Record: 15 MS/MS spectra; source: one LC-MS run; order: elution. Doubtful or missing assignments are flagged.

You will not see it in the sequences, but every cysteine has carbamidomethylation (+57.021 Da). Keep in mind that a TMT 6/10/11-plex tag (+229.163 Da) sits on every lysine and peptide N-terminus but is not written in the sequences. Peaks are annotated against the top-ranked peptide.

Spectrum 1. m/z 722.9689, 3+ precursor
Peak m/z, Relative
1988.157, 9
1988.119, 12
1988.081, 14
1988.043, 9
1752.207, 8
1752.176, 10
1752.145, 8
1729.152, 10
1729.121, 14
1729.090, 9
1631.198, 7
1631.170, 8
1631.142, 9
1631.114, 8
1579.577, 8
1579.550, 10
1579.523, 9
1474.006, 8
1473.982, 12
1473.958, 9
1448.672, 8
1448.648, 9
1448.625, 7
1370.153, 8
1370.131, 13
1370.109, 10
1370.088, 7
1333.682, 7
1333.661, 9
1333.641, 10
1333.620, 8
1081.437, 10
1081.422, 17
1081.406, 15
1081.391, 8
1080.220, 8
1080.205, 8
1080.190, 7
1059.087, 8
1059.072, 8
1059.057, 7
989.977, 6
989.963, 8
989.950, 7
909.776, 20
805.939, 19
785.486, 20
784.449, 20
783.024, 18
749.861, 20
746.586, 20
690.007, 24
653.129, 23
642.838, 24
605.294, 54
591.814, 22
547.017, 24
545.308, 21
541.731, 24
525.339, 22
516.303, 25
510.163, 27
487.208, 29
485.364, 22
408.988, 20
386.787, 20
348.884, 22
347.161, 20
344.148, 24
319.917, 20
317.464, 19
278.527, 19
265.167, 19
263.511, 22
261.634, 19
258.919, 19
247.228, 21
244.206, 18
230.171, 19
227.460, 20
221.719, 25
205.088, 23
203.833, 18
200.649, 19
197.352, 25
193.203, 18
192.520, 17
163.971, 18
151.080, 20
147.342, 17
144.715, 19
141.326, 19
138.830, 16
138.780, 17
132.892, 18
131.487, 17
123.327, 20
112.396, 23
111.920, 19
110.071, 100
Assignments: none
Leading candidate: no confident match
Observed mass: 2165.885 Da

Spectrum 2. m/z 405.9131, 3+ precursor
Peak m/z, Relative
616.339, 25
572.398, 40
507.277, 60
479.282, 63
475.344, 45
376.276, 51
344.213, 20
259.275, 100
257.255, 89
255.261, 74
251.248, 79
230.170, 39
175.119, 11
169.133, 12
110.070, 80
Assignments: 376.276 [y1+ +K], 475.344 [y2+ +V], 572.398 [y3+ +P], 344.213 [b2+ +GG], 507.277 [b3+ +Y], 479.282 [a3+], 110.070 [imm H], 230.170 [intact tag]
Leading candidate: GGYHPVK (90%)
Elemental formula: C51[13C]8H92N12[15N]2O13 | Calculated mass: 1214.7177 Da | From protein: non-specific serine/threonine protein kinase (MGAL_10B014120, A0A8B6FHR9) | Observed mass: 1214.717 Da | Stretches of unproven order: G1-G2

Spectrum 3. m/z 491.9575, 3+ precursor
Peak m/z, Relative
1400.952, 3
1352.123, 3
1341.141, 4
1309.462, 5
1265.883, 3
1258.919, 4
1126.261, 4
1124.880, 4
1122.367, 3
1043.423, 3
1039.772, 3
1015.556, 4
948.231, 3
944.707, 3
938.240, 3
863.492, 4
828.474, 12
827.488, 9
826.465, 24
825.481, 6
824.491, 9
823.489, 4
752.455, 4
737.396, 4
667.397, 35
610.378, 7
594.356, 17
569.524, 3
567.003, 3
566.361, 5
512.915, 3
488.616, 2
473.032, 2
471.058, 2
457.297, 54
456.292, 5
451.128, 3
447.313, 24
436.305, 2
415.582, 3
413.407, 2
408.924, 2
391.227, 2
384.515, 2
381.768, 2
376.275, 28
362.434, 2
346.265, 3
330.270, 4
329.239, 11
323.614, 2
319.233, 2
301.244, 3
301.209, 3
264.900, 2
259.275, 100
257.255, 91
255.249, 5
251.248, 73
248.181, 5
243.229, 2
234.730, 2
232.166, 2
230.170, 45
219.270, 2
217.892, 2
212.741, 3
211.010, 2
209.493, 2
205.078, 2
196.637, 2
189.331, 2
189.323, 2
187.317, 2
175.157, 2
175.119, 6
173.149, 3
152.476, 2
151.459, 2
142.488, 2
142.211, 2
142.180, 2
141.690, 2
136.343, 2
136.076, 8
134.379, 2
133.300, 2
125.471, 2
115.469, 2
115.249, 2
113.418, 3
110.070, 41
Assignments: 376.275 [y1+ +K], 447.313 [y2+ +A], 610.378 [y3+ +Y], 667.397 [y4+ +G], 329.239 [b1+ +V], 457.297 [b2+ +Q], 594.356 [b3+ +H], 301.244 [a1+], 566.361 [a3+], 110.070 [imm H], 136.076 [imm Y], 230.170 [intact tag]
Leading candidate: VQHNVGYAK (95%)
Elemental formula: C61[13C]8H110N16[15N]2O17 | Calculated mass: 1472.8505 Da | Observed mass: 1472.851 Da | Stretches of unproven order: N4-V5

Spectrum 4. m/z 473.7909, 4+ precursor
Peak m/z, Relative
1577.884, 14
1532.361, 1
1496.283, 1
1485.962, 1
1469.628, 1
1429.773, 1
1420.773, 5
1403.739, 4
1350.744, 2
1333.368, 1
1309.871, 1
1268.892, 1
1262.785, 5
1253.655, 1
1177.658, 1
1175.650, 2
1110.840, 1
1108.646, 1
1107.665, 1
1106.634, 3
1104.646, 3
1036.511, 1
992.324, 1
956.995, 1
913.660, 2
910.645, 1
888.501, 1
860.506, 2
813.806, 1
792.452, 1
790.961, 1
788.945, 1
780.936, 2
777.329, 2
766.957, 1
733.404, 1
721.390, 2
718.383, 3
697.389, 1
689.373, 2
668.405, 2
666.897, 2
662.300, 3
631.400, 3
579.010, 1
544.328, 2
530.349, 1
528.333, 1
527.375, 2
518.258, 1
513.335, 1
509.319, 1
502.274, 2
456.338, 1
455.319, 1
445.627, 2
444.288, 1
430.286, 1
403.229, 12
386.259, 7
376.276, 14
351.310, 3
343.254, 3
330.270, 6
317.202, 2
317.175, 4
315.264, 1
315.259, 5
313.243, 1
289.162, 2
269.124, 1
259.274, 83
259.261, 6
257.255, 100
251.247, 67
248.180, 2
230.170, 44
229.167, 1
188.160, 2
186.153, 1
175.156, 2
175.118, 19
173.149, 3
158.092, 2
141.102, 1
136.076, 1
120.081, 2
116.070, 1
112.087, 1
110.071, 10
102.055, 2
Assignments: 175.118 [y1+ +R], 403.229 [y3+ +VE], 518.258 [y4+ +D], 343.254 [b1+ +I], 509.319 [b5++], 158.092 [y1-NH3+], 315.259 [a1+], 102.055 [imm E], 112.087 [imm R-NH3], 230.170 [intact tag]
Leading candidate: IKTTDKDVER (85%); or something else (15%)
Elemental formula: C74[13C]12H149N18[15N]3O25 | Calculated mass: 1891.1347 Da | From protein: Microsomal glutathione S-transferase 1 (MGAL_10B030727, A0A8B6GIY6) | Observed mass: 1891.134 Da | Stretches of unproven order: K2-D5, V8-E9

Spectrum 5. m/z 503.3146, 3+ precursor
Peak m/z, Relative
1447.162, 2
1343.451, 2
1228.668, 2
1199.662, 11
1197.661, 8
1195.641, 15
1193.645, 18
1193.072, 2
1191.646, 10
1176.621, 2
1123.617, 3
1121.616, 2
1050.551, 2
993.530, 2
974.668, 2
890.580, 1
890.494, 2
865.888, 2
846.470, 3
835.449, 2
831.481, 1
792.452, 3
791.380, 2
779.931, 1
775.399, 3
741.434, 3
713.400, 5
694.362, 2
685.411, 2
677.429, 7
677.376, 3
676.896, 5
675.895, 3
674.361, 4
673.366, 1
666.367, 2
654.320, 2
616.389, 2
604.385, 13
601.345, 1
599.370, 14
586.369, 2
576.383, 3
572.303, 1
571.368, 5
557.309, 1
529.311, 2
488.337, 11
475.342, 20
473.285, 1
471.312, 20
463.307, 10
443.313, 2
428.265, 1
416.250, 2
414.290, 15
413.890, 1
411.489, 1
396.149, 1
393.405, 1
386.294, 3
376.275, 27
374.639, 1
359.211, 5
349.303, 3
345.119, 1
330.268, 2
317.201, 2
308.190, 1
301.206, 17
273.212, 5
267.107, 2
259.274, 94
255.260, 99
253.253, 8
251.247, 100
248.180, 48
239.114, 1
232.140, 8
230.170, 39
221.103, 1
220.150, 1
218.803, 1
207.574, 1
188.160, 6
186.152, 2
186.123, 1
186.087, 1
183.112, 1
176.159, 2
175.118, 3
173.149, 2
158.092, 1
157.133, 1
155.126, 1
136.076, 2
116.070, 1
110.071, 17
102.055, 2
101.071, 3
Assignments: 376.275 [y1+ +K], 463.307 [y2+ +S], 576.383 [y3+ +I], 677.429 [y4+ +T], 792.452 [y5+ +D], 359.211 [b1+ +E], 831.481 [b3+ +KD], 416.250 [b3++], 102.055 [imm E], 230.170 [intact tag]
Leading candidate: EKDTISK (85%); or something else (15%)
Elemental formula: C58[13C]12H121N12[15N]3O20 | Calculated mass: 1506.9226 Da | From protein: Rootletin (MGAL_10B030738, A0A8B6DTX0) | Observed mass: 1506.922 Da | Stretches of unproven order: none

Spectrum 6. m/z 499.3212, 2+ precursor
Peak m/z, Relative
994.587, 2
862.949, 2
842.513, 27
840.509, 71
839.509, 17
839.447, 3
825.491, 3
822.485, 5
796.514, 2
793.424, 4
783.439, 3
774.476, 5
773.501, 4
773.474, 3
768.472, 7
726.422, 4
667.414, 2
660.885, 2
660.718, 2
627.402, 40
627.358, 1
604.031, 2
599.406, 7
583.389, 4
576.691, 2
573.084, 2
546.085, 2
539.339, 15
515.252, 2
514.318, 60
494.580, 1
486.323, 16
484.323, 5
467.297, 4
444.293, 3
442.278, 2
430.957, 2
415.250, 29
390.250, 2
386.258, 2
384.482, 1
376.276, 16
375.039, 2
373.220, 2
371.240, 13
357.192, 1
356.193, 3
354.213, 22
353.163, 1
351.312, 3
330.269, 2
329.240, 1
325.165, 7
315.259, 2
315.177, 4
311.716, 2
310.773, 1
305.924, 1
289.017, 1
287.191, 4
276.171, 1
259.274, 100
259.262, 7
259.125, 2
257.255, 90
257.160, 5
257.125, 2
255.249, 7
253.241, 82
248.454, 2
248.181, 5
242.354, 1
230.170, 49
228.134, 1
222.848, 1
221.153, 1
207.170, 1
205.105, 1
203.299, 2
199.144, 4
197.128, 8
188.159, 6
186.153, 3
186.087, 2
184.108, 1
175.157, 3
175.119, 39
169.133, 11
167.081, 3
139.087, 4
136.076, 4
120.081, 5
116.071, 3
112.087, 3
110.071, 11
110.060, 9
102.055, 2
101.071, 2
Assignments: 175.119 [y1+ +R], 371.240 [y3+ +PV], 484.323 [y4+ +I], 583.389 [y5+ +V], 287.191 [b1+ +G], 415.250 [b2+ +Q], 514.318 [b3+ +V], 627.402 [b4+ +I], 257.160 [y2-NH3+], 354.213 [y3-NH3+], 467.297 [y4-NH3+], 486.323 [a3+], 599.406 [a4+], 101.071 [imm Q], 112.087 [imm R-NH3], 230.170 [intact tag]
Leading candidate: GQVIPVR (40%); or something else (60%)
Observed mass: 996.628 Da

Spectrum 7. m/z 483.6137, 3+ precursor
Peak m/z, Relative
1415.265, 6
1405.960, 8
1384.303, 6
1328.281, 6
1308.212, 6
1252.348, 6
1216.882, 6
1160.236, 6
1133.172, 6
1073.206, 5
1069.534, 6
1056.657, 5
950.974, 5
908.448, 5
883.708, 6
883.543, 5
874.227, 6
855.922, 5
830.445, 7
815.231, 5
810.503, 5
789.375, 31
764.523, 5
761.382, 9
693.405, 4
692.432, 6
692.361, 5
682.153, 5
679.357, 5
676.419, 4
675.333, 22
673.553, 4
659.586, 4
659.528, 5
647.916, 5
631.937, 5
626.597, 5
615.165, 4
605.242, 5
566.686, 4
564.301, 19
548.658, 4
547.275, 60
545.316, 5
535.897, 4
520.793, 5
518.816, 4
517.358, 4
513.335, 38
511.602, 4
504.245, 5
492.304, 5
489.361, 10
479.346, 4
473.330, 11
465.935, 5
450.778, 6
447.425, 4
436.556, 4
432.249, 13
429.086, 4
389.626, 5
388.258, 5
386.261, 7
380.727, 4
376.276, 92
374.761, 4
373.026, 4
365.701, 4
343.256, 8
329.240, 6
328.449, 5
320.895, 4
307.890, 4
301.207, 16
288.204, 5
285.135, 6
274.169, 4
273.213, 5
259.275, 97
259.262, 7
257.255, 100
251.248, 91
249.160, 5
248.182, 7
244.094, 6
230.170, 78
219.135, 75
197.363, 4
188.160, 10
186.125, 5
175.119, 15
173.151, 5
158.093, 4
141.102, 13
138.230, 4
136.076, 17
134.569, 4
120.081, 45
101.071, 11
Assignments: none
Leading candidate: unassigned
Observed mass: 1447.819 Da

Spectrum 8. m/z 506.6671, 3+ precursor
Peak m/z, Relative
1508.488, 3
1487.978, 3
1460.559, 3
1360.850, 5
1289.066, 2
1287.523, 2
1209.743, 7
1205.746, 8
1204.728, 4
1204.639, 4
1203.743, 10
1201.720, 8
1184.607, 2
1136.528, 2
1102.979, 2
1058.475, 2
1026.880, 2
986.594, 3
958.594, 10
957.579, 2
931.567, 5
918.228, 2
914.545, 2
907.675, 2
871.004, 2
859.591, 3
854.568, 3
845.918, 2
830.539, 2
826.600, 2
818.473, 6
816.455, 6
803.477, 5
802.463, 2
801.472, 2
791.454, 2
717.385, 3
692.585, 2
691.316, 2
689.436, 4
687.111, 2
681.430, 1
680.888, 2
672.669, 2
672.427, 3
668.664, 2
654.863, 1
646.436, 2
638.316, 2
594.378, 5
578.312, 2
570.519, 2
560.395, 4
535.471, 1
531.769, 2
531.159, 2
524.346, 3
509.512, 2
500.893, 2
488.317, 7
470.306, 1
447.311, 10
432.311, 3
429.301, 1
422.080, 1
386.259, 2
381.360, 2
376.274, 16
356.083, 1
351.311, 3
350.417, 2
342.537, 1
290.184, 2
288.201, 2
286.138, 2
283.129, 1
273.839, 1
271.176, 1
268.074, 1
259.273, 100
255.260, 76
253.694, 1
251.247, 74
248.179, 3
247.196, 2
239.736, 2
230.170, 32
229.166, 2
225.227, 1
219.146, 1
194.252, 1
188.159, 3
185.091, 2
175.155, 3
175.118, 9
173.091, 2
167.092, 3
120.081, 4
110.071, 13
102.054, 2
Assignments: 376.274 [y1+ +K], 447.311 [y2+ +A], 560.395 [y3+ +I], 689.436 [y4+ +E], 818.473 [y5+ +E], 931.567 [y6+ +L], 958.594 [b4+], 429.301 [y2-H2O+], 102.054 [imm E], 230.170 [intact tag]
Leading candidate: KLEEIAK (70%); or LKEEIAK (10%); or KIEEIAK (5%)
Observed mass: 1516.979 Da

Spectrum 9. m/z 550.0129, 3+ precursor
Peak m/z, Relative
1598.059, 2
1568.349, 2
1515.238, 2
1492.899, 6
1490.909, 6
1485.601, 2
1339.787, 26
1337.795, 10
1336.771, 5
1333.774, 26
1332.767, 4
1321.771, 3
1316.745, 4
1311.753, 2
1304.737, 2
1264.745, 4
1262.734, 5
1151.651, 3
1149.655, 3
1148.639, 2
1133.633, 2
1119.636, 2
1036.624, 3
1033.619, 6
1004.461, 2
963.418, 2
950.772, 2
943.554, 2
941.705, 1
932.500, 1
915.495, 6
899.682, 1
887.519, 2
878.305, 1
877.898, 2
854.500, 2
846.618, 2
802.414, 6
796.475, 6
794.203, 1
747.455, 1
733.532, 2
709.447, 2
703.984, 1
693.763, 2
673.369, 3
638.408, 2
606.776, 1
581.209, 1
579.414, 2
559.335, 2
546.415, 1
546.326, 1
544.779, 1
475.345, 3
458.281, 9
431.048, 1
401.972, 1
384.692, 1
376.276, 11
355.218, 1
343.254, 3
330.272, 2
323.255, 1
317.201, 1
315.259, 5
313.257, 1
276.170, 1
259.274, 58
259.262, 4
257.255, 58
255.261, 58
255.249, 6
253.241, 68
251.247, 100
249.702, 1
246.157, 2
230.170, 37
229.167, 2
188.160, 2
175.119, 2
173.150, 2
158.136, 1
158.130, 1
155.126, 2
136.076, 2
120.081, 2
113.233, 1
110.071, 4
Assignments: 376.276 [y1+ +K], 733.532 [y2+ +K], 846.618 [y3+ +L], 343.254 [b1+ +I], 458.281 [b2+ +D], 673.369 [b4+ +TN], 802.414 [b5+ +E], 915.495 [b6+ +L], 315.259 [a1+], 230.170 [intact tag]
Leading candidate: IDTNELKK (90%)
Elemental formula: C65[13C]12H133N14[15N]3O21 | Calculated mass: 1647.0176 Da | From protein: EF-hand domain-containing protein (MGAL_10B016975, A0A8B6EFT4) | Observed mass: 1647.017 Da | Stretches of unproven order: T3-N4

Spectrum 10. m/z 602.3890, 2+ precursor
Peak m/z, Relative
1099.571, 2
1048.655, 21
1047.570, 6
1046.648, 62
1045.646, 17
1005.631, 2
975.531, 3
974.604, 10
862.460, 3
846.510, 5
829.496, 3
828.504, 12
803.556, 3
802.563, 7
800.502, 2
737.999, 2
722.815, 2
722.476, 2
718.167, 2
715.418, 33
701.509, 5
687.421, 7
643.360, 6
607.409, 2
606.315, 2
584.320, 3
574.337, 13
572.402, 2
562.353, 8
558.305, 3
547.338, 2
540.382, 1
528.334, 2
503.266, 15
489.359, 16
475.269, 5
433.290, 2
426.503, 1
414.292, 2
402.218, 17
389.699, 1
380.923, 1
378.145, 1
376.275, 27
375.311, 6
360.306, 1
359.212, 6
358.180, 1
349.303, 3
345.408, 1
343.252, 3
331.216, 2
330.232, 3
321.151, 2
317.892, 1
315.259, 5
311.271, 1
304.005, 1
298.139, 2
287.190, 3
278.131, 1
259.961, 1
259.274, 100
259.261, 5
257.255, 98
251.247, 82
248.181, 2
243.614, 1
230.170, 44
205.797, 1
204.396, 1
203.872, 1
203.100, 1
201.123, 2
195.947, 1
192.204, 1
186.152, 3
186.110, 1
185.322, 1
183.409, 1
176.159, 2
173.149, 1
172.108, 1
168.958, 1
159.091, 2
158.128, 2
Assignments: none
Leading candidate: none found
Observed mass: 1202.763 Da

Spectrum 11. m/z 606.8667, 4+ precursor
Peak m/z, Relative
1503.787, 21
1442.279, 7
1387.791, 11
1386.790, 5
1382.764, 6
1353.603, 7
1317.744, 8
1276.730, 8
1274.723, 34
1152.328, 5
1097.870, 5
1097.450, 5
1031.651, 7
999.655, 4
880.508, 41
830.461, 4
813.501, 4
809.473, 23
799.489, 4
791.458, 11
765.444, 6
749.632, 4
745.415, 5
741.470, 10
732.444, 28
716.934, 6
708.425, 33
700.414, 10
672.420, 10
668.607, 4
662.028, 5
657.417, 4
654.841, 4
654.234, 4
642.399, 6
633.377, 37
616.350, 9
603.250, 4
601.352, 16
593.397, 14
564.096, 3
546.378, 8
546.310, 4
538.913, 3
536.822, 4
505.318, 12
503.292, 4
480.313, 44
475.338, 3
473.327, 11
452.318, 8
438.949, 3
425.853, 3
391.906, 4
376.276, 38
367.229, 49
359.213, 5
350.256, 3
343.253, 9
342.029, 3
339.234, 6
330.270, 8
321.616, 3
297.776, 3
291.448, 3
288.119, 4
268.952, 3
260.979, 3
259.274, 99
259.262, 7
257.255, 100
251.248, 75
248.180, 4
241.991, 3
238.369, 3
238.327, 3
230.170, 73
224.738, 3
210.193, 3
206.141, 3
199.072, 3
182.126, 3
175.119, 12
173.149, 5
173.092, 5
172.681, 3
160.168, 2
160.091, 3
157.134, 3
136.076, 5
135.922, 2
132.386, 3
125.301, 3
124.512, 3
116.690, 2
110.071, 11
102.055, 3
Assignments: 376.276 [y1+ +K], 505.318 [y2+ +E], 633.377 [y3+ +Q], 732.444 [y4+ +V], 367.229 [b1+ +H], 480.313 [b2+ +I], 593.397 [b3+ +L], 708.425 [b4+ +D], 809.473 [b5+ +T], 880.508 [b6+ +A], 616.350 [y3-NH3+], 813.501 [y5-H2O+], 799.489 [y11-H2O++], 791.458 [b5-H2O+], 339.234 [a1+], 452.318 [a2+], 288.119 [int DTA], 601.352 [int GADK], 102.055 [imm E], 110.071 [imm H], 230.170 [intact tag]
Leading candidate: HILDTAIGADKVVQEK (99%)
Elemental formula: C100[13C]12H189N24[15N]3O31 | Calculated mass: 2423.4356 Da | From protein: Programmed cell death 6-interacting protein (MGAL_10B068196, A0A8B6D9E3) | Observed mass: 2423.438 Da | Stretches of unproven order: I7-V12

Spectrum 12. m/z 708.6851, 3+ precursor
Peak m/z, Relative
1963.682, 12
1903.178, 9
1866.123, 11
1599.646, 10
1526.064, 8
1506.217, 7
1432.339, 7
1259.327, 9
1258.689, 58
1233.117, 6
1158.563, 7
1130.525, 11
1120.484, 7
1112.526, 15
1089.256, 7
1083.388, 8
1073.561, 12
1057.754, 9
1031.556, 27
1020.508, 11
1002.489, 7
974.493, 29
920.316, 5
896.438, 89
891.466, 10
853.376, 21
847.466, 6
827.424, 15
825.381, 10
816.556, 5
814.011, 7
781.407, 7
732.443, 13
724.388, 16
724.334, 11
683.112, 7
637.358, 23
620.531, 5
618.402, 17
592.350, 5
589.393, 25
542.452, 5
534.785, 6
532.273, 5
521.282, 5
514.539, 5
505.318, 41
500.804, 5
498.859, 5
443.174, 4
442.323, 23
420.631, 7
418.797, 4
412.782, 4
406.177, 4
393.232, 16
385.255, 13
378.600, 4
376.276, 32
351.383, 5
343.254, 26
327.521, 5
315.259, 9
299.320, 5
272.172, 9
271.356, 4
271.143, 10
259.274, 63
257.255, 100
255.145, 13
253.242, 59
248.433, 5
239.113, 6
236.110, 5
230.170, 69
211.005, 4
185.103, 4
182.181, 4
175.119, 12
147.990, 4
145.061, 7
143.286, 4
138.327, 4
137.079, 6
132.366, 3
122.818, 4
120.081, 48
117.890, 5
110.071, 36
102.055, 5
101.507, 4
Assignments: 376.276 [y1+ +K], 505.318 [y2+ +E], 618.402 [y3+ +L], 732.443 [y4+ +N], 847.466 [y5+ +D], 393.232 [b1+ +Y], 637.358 [b3+ +IM], 724.388 [b4+ +S], 781.407 [b5+ +G], 896.438 [b6+ +D], 1130.525 [b8+ +FS], 532.273 [y7-H2O++], 1112.526 [b8-H2O+], 102.055 [imm E], 120.081 [imm F], 230.170 [intact tag]
Leading candidate: YIMSGDFSM(ox)DNLEK (99%)
Elemental formula: C87[13C]8H148N18[15N]2O30S2 | Calculated mass: 2123.0321 Da | From protein: Protein disulfide-isomerase (MGAL_10B041861, A0A8B6G1S8) | Observed mass: 2123.033 Da | Stretches of unproven order: I2-M3, F7-S8

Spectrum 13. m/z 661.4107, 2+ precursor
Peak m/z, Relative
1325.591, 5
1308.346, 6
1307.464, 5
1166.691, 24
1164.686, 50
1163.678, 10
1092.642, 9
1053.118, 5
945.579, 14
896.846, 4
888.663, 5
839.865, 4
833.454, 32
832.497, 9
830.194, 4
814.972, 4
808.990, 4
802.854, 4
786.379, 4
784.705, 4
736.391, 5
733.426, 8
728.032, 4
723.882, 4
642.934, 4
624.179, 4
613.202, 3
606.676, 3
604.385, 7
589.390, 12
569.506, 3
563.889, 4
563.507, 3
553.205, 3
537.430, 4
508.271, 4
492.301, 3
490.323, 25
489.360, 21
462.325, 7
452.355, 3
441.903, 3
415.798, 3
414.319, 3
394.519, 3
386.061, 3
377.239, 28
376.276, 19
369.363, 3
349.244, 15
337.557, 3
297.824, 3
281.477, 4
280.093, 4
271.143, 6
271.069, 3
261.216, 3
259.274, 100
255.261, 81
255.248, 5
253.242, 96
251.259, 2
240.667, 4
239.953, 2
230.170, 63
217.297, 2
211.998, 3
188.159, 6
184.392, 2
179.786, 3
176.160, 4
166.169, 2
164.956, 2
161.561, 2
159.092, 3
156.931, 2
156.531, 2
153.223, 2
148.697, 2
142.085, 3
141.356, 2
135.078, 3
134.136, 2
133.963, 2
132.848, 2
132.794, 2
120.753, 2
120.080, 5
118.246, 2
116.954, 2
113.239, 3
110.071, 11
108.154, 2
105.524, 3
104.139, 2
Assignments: 376.276 [y1+ +K], 489.360 [y2+ +L], 604.385 [y3+ +D], 733.426 [y4+ +E], 832.497 [y5+ +V], 945.579 [y6+ +L], 377.239 [b1+ +F], 490.323 [b2+ +L], 589.390 [b3+ +V], 833.454 [b5+ +ED], 349.244 [a1+], 462.325 [a2+], 120.080 [imm F], 230.170 [intact tag]
Leading candidate: FLVEDLK (85%); or something else (15%)
Elemental formula: C57[13C]8H106N10[15N]2O16 | Calculated mass: 1320.8059 Da | Observed mass: 1320.807 Da | Stretches of unproven order: none

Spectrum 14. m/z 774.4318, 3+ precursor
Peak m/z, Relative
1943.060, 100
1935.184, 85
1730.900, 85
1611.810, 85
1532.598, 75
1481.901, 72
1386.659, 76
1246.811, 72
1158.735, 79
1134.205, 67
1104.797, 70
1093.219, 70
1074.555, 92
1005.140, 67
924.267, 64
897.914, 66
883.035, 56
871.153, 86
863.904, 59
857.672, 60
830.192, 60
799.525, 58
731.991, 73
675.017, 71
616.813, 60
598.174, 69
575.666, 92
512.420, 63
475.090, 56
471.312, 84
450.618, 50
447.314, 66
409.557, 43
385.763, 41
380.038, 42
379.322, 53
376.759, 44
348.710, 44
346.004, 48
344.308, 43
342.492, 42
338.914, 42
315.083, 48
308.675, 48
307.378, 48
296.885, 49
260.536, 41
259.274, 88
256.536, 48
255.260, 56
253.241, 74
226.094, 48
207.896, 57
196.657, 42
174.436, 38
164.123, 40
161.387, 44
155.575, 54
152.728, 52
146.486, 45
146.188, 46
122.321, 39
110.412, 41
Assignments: 447.314 [y2+ +AK], 799.525 [y6+], 471.312 [b2+ +IQ], 1074.555 [b7+]
Leading candidate: IQPYIDDEAFTPAAIAK (40%); or something else (60%)
Observed mass: 2320.274 Da

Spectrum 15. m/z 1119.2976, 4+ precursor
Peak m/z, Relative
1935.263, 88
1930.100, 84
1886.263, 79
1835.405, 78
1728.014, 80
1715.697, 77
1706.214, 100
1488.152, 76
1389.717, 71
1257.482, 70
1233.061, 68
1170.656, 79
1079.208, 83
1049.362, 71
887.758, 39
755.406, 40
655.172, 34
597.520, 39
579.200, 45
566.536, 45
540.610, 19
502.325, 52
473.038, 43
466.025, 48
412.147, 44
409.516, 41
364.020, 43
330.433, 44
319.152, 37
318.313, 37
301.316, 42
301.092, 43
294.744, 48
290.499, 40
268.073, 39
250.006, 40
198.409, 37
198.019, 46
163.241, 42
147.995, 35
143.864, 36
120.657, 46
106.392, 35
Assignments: none
Leading candidate: no reliable match
Observed mass: 4473.161 Da

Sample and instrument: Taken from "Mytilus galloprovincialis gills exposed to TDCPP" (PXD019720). The sample derives from Mytilus galloprovincialis. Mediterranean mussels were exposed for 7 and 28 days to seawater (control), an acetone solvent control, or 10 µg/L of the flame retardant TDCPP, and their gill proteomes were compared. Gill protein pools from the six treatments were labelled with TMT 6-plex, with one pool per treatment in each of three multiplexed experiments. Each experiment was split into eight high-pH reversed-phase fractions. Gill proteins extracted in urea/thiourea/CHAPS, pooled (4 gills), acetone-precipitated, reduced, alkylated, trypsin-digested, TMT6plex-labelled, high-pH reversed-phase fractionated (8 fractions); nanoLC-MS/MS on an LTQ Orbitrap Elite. Recorded for this sample: run type: fraction series; material: gills; mixed conditions: control, solvent control (acetone) and TDCPP 10 µg/L at 7 and 28 days; extract: high pH reversed-phase peptide fraction; fraction: fraction 5. Protease used: trypsin. Analysis was carried out on LTQ Orbitrap Elite.